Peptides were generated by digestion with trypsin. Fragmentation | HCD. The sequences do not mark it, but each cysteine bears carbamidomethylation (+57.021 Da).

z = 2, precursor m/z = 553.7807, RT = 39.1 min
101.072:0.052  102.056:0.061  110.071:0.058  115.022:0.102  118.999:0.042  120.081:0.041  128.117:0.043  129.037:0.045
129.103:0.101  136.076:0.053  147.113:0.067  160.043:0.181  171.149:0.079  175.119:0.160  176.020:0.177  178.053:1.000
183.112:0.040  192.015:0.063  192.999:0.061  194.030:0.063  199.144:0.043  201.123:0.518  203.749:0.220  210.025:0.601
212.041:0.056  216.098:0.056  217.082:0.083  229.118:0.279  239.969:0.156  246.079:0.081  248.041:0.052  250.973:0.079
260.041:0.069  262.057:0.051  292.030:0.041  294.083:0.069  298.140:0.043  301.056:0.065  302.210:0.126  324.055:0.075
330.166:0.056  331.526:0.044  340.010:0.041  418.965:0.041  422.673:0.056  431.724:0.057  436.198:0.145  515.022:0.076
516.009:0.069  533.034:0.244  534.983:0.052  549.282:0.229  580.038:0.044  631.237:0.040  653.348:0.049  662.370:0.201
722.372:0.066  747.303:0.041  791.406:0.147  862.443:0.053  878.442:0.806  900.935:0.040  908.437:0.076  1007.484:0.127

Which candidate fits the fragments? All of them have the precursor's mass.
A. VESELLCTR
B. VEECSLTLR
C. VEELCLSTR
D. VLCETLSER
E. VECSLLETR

Answer: A
Matched b and y fragment ions: 8 for A, 4 for B, 4 for C, 2 for D and 4 for E.

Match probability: 0.99
Explained peaks:
102.056  imm. E
175.119  y1
201.123  a2
229.118  b2
298.140  b3-18
330.166  int SEL
436.198  y3
549.282  y4
653.348  b6-18
662.370  y5
791.406  y6
878.442  y7
1007.484  y8